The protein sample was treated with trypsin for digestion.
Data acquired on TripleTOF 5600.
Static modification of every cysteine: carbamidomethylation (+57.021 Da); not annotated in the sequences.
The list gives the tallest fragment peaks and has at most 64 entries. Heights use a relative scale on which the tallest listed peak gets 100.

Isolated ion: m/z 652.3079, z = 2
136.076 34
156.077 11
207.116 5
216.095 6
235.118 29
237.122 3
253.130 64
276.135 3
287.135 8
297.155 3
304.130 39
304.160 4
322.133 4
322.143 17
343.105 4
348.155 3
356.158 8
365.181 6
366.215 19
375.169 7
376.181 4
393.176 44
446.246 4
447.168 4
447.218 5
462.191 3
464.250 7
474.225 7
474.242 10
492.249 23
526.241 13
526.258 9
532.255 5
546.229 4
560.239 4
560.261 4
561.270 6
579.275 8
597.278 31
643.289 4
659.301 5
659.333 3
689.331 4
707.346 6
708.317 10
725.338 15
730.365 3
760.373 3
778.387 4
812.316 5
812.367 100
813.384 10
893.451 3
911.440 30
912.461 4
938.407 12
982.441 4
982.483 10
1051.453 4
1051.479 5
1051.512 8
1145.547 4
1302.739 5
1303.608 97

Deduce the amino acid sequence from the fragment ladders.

The precursor ion at m/z 652.3079 carries charge 2+, so its neutral mass is 1302.601 Da.

From the C-terminus, the y series, with water plus one proton (19.018) as its origin:
y1 156.077: +137.059 = H
y2 253.130: +97.053 = P
y3 366.215: +113.085 = L/I
y4 526.241: +160.026 = C(+57.02)
y5 597.278: +71.037 = A
y6 725.338: +128.060 = Q
y7 812.367: +87.029 = S
y8 911.440: +99.073 = V
y9 982.483: +71.043 = A
y10 1145.547: +163.064 = Y
Going from the last y ion to the whole peptide (MH+): 158.06 = a gap (could be A + S, or G + T, in either order)

b series (read from the N-terminus; start 1.007, a proton):
b? 322.143: +321.136 = a gap (residues unknown)
b? 393.176: +71.033 = A
b? 492.249: +99.073 = V
b? 579.275: +87.026 = S
b? 707.346: +128.071 = Q
b? 778.387: +71.041 = A
b? 938.407: +160.020 = C(+57.02)
b? 1051.479: +113.072 = L/I
Step from the final b ion to the whole peptide (MH+ - H2O): 234.12 = a gap (could be A + Y, or F + S, or H + P, in either order)

The steps fix {158.06}YAVSQACLPH, where a mass stands for residues that they leave open. L is written for L/I.

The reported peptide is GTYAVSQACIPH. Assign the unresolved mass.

GT weighs 158.069, for the gap of 158.06.
Total: 1302.603 Da calculated, 1302.601 Da from the precursor.

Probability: 99%
Labelled peaks: 136.076 = immonium Y, 156.077 = y1, 216.095 = SQ internal, 235.118 = y2-H2O, 253.130 = y2, 287.135 = SQA internal, 304.130 = b3-H2O, 322.143 = b3, 365.181 = a4, 366.215 = y3, 375.169 = b4-H2O, 393.176 = b4, 447.168 = SQAC internal, 447.218 = y8-H2O(2+), 464.250 = a5, 474.242 = b5-H2O, 492.249 = b5, 526.241 = y4, 561.270 = b6-H2O, 579.275 = b6, 597.278 = y5, 643.289 = precursor-H2O(2+), 689.331 = b7-H2O, 707.346 = b7, 708.317 = y6-NH3, 725.338 = y6, 760.373 = b8-H2O, 778.387 = b8, 812.367 = y7, 813.384 = y7 iso1, 893.451 = y8-H2O, 911.440 = y8, 938.407 = b9, 982.483 = y9, 1051.479 = b10, 1145.547 = y10, 1303.608 = precursor